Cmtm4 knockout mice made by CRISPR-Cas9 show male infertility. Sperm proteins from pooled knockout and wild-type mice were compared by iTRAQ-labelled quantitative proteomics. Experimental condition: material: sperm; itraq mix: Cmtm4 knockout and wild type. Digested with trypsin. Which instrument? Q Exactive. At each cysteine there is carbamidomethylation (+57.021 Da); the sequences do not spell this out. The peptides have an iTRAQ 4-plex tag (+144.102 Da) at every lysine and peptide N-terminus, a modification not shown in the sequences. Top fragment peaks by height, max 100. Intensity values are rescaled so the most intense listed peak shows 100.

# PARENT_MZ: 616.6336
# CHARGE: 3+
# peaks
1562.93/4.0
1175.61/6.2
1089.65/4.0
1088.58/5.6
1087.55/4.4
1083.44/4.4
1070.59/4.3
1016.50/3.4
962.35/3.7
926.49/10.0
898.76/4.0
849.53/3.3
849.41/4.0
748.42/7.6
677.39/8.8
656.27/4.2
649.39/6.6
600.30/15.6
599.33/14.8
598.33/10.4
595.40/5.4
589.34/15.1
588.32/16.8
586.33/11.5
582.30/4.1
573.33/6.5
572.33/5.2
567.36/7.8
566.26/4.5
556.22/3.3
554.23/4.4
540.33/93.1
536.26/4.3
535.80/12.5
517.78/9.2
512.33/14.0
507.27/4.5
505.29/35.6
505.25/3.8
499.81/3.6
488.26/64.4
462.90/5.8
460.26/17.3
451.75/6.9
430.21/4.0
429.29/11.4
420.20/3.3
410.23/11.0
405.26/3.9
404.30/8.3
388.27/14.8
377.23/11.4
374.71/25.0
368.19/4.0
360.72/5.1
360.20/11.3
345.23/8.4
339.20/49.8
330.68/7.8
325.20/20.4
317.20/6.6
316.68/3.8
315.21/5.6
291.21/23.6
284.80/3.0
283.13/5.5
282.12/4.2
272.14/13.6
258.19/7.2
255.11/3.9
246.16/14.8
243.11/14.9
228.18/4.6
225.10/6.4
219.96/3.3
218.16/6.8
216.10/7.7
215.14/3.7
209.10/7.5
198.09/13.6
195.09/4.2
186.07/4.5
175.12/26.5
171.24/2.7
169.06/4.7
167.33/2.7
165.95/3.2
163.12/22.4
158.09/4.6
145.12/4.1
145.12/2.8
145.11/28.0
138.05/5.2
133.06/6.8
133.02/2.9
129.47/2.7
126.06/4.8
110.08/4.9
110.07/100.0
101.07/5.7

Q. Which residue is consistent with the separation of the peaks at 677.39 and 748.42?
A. Observed difference: 71.03. Matching residue: alanine (A). Residue mass: 71.04.

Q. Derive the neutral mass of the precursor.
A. Subtract 1.00728 from the m/z and multiply the result by 3: 1846.879 Da.

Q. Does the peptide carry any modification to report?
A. No modifications to list.

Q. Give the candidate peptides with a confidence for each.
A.
#1 IGPQHAATNASHGSNQGG 99%

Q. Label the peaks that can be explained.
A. immonium Q = 101.07, immonium H = 110.07, y2 = 133.06, whole tag = 145.11, y3-H2O = 243.11, b1 = 258.19, int SHG = 282.12, b2 = 315.21, b5-NH3++ = 330.68, b5++ = 339.20, b6++ = 374.71, b7++ = 410.23, int GPQH = 420.20, b8-H2O++ = 451.75, int PQHAA = 505.25, a4 = 512.33, b9++ = 517.78, b4 = 540.33, a5 = 649.39, y7 = 656.27, b5 = 677.39, b6 = 748.42, b16-H2O++ = 849.41, y12-NH3 = 1083.44

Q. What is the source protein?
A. Ras-related protein Rab-2A (Rab2a, P53994), residues 187 to 204.